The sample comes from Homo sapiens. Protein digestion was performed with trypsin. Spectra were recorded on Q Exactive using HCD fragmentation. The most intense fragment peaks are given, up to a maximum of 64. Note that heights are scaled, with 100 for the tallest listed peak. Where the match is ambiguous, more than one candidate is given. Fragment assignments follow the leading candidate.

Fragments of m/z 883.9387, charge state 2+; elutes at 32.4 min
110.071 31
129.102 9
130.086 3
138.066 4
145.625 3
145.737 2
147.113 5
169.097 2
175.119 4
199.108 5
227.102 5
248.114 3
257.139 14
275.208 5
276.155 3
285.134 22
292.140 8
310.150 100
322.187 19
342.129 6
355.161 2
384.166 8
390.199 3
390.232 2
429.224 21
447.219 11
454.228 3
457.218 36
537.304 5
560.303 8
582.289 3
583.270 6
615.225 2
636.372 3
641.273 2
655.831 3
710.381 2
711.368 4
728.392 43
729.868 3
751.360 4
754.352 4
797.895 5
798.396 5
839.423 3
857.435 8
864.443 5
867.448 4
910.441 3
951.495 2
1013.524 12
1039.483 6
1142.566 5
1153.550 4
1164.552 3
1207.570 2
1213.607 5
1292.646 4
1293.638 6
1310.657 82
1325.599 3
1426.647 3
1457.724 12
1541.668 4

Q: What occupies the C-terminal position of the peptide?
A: Residue: lysine (K).

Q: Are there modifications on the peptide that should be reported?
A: Negative.

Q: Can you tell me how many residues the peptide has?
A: Number of residues: 17.

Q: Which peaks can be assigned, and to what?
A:
147.113	y_1 +K
276.155	y_2 +E
390.199	y_3 +N
447.219	y_4 +G
560.303	y_5 +L
728.392	y_7 +PA
857.435	y_8 +E
429.224	y_8++
1013.524	y_10 +GV
1142.566	y_11 +E
1213.607	y_12 +A
1310.657	y_13 +P
655.831	y_13++
1457.724	y_14 +F
797.895	y_15++ +H
310.150	b_3 +TAH
457.218	b_4 +F
754.352	b_7 +PAE
910.441	b_9 +GV
1039.483	b_10 +E
1207.570	b_12 +PA
129.102	y_1-H2O
130.086	y_1-NH3
710.381	y_7-H2O
711.368	y_7-NH3
839.423	y_8-H2O
1292.646	y_13-H2O
1293.638	y_13-NH3
292.140	b_3-H2O
169.097	internal PA
199.108	internal EP-CO
227.102	internal EP
257.139	internal HF-CO
285.134	internal HF
355.161	internal PAEG
454.228	internal PAEGV
582.289	internal PALGNE
583.270	internal PAEGVE
110.071	imm(H)
798.396	y_15++ M+1

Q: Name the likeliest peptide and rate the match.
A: TAHFPAEGVEPALGNEK
Confidence: firm, 99%

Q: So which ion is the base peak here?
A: That peak, m/z 310.150, is b_3: the first 3 residues (TAH), charge 1+.